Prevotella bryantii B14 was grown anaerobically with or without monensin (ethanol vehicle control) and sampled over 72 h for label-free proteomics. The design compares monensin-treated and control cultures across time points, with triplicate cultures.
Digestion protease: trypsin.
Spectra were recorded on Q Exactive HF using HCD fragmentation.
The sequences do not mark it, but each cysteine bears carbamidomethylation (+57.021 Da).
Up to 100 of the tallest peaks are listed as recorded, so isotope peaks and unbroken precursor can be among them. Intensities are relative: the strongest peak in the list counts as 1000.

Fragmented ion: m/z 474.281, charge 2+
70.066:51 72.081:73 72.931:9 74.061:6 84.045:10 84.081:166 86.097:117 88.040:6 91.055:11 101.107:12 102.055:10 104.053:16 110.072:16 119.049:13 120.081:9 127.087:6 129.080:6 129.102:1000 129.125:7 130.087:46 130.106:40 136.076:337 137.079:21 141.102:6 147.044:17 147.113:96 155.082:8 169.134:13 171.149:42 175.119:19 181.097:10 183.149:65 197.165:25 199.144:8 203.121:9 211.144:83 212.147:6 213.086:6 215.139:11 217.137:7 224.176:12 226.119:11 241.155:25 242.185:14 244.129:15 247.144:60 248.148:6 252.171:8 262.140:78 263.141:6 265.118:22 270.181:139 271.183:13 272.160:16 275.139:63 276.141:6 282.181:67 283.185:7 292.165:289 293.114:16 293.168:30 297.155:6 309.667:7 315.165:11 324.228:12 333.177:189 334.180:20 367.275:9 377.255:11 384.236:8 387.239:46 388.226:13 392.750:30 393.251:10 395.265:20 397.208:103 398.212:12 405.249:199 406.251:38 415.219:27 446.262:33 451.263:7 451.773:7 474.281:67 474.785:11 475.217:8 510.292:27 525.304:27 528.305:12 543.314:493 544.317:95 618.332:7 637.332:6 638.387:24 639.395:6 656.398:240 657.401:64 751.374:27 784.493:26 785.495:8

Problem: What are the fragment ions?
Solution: 129.102: y1-18, 543.314: y5, 136.076: immonium Y, 292.165: b2, 656.398: y6, 405.249: b3, 333.177: y3, 84.081: immonium K-17, 86.097: immonium L/I, 397.208: int(PIAD), 147.113: y1, 544.317: y5 M+1, 211.144: int(IP), 262.140: y2, 282.181: int(PIA), 474.281: prec^2+, 183.149: int(IP-28), 657.401: y6 M+1, 275.139: b2-17, 70.066: immonium P, 130.087: y1-17, 387.239: b3-18, 130.106: y1-18 M+1, 406.251: b3 M+1, 446.262: y4, 392.750: y7^2+, 293.168: b2 M+1, 525.304: y5-18, 784.493: y7, 638.387: y6-18, 137.079: immonium Y M+1, 395.265: int(IPIA), 334.180: y3 M+1, 272.160: y5^2+, 244.129: y2-18, 242.185: int(KI), 388.226: b3-17, 398.212: int(PIAD) M+1, 101.107: immonium K, 324.228: int(IPI), 474.785: prec^2+ M+1, 315.165: y3-18, 377.255: a3, 393.251: y7^2+ M+1, 785.495: y7 M+1, 384.236: y7-17^2+, 283.185: int(PIA) M+1, 639.395: y6-18 M+1, 263.141: y2 M+1, 276.141: b2-17 M+1, 212.147: int(IP) M+1, 88.040: immonium D

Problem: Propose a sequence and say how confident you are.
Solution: YKIPIADK
P(correct): 0.99

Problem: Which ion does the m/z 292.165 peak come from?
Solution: m/z 292.165: b2, the first 2 residues (YK), charge 1+.